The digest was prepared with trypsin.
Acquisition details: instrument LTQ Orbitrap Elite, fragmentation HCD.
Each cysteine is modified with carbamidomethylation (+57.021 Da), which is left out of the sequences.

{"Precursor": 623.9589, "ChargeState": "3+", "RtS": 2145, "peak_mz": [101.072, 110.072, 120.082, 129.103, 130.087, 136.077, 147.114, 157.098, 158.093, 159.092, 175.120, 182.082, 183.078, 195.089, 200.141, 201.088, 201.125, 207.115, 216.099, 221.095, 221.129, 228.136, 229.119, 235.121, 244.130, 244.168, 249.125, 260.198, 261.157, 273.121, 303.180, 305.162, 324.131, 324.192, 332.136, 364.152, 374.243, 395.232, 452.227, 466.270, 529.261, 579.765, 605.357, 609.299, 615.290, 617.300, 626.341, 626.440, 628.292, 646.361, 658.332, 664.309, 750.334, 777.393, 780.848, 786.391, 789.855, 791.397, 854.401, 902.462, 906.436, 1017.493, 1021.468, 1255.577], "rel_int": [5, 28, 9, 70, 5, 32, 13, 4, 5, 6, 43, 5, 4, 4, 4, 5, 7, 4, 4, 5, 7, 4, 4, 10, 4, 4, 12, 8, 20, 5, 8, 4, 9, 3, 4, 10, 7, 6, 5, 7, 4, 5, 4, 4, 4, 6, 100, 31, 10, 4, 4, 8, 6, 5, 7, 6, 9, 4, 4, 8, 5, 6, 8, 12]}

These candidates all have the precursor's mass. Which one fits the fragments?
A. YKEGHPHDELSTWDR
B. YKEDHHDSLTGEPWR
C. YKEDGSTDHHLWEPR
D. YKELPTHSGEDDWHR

The answer is A. Matched ions (b and y): 10 for A, 2 for B, 2 for C and 2 for D.

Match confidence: near certain, 99%
Labelled peaks:
175.12: y1
664.31: y5
777.39: y6
906.44: y7
1021.47: y8
579.77: y9 2+
1255.58: y10
628.29: y10 2+
789.86: y13 2+
615.29: b5
158.09: y1-NH3
273.12: y2-NH3
780.85: y13-H2O 2+
324.13: internal-EGH
452.23: internal-KEGH
110.07: immonium H
136.08: immonium Y
159.09: immonium W